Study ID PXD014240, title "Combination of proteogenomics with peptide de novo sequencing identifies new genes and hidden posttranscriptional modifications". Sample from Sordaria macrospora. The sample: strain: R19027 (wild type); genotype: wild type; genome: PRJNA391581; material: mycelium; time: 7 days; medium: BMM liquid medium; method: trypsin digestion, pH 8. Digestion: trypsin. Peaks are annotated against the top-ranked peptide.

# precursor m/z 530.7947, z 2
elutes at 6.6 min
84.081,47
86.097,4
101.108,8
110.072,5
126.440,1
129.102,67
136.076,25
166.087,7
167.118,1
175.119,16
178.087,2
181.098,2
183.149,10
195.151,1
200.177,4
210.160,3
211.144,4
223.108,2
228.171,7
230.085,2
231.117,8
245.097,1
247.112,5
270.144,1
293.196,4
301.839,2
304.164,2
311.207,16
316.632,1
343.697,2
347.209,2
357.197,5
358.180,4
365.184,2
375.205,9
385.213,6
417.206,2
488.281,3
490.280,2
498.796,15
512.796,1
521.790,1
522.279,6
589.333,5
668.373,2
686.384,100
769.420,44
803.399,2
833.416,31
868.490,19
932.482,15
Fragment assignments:
y1 +R: 175.119
y2 +E: 304.164
y4 +AI: 488.281
y5 +T: 589.333
y6 +P: 686.384
y6++: 343.697
y7 +M[Oxidation]: 833.416
y7++: 417.206
y8 +V: 932.482
b2 +KV: 228.171
b3 +M[Oxidation]: 375.205
y6-H2O: 668.373
y7-CH4SO: 769.420
y7-CH4SO++: 385.213
y8-CH4SO: 868.490
b2-H2O: 210.160
b2-NH3: 211.144
b3-CH4SO: 311.207
b3-H2O: 357.197
b3-NH3: 358.180
a1: 101.108
a2: 200.177
a3: 347.209
parent-CH4SO++: 498.796
parent-H2O++: 521.790
parent-NH3++: 522.279
internal M[Oxidation]P: 245.097
internal VM[Oxidation]: 247.112
internal PTA: 270.144
Imm-K-NH3: 84.081
Imm-L/I: 86.097
Peptide call: KVM[Oxidation]PTAIER [0.99]
Elemental formula: C45H81N13O14S
Error: +0.2 ppm
Share of listed intensity explained: 73%
Backbone bonds with an ion: 7 of 8
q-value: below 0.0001